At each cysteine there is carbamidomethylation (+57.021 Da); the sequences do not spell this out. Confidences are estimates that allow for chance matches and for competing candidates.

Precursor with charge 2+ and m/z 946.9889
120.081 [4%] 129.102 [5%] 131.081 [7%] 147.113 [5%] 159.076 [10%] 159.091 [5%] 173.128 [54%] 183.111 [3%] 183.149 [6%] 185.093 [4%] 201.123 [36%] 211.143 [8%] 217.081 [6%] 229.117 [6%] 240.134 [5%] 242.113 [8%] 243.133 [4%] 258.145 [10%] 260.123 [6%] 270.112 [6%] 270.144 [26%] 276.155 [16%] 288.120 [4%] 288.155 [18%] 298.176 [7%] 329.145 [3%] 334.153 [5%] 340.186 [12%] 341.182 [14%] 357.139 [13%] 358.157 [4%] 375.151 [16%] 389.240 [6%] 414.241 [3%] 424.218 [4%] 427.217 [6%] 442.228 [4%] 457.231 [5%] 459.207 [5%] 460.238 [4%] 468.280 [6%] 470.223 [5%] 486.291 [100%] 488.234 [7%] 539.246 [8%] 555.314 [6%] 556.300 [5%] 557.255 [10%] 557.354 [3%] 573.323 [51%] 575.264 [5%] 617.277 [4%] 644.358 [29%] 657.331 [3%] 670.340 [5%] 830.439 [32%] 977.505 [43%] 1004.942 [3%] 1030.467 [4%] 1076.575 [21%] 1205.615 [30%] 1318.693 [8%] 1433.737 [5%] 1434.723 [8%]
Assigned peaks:
120.081,immonium F
129.102,y1-H2O
131.081,internal SA-CO
147.113,y1
159.076,internal SA
159.091,immonium W
173.128,a2
183.111,b2-H2O
183.149,internal PL-CO
185.093,internal SP
201.123,b2
211.143,internal PL
217.081,internal TD
229.117,internal DI
242.113,internal SAT-H2O
243.133,internal IE
258.145,y2-H2O
260.123,internal SAT
270.144,b3-H2O
276.155,y2
288.120,internal ATD
288.155,b3
298.176,internal SPL
334.153,internal FW
340.186,internal PLE
341.182,b4-H2O
358.157,internal DIE
375.151,internal SATD
389.240,y3
427.217,internal SPLE
442.228,b5-H2O
457.231,internal DIEV
459.207,internal TDIE
460.238,b5
468.280,y4-H2O
486.291,y4
555.314,y5-H2O
556.300,y5-NH3
557.255,b6-H2O
573.323,y5
575.264,b6
644.358,y6
670.340,b7-H2O
830.439,y7
977.505,y8
1076.575,y9
1205.615,y10
1318.693,y11
1433.737,y12
Likeliest peptide: SLSATDIEVFWASPLEK
Assignment confidence: 0.99
Also possible: nothing close
Modifications: none | Molecular formula: C87H133N19O28 | Matched intensity: 90% | Neutral mass: 1891.963 Da | Order not shown by the fragments: S1-L2, A4-T5

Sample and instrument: Proteins were digested with trypsin. Instrument: Orbitrap Fusion Lumos.